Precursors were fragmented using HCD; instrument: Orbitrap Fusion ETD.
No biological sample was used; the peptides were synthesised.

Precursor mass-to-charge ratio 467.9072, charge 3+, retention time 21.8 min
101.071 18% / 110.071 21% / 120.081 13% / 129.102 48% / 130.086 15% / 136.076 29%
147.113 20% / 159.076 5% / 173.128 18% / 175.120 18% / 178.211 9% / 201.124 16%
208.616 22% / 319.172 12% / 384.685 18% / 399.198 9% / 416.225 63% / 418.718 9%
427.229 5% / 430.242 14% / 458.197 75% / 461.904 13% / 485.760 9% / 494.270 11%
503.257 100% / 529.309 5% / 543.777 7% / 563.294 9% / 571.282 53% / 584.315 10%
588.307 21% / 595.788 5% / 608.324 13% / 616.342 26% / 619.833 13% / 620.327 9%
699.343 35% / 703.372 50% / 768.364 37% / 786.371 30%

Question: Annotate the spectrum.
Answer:
175.120 y1
319.172 y3
416.225 y4
208.616 y4++
503.257 y5
616.342 y6
703.372 y7
458.197 b4
571.282 b5
699.343 b6
786.371 b7
399.198 y4-NH3
768.364 b7-H2O
384.685 b7-H2O++
461.904 p-H2O+++
173.128 internal-SI-CO
201.124 internal-SI
101.071 imm Q

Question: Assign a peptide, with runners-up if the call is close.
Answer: RGEDLQSISPGSR
Posterior probability: 99%

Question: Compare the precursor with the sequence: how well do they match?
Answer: The m/z should be 467.9075 in theory, so the error is -0.7 ppm.